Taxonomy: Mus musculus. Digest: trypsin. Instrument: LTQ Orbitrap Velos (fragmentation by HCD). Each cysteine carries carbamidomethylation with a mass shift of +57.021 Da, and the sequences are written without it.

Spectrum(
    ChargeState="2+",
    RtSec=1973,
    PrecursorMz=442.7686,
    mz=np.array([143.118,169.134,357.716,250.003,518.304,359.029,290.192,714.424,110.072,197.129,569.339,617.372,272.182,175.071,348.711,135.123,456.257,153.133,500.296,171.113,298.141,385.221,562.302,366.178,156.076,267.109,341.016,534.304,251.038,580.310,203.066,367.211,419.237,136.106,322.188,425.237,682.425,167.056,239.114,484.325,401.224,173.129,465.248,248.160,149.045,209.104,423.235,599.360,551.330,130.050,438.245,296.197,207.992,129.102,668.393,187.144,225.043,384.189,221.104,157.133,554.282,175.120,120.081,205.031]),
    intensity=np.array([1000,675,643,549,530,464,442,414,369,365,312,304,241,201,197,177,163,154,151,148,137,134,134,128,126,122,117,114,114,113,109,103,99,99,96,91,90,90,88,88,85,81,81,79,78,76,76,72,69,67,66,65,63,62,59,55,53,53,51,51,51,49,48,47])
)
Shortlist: {"GIPVVEHK[+6.0201]": 0.99}
Modified residues: a heavy SILAC label on K8
Monoisotopic mass: 883.5223 Da
Intensity explained: 61%
Bonds covered: 6 of 7
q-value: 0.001
Precursor neutral mass: 883.523 Da
Fragment annotation:
  153.13 y1
  290.19 y2
  419.24 y3
  518.30 y4
  617.37 y5
  714.42 y6
  357.72 y6^2
  171.11 b2
  135.12 y1-H2O
  136.11 y1-NH3
  272.18 y2-H2O
  401.22 y3-H2O
  500.30 y4-H2O
  599.36 y5-H2O
  348.71 y6-H2O^2
  143.12 a2
  169.13 int. PV-CO
  197.13 int. PV
  239.11 int. EH-CO
  267.11 int. EH
  296.20 int. PVV
  366.18 int. VEH
  425.24 int. PVVE
  465.25 int. VVEH
  562.30 int. PVVEH
  110.07 imm H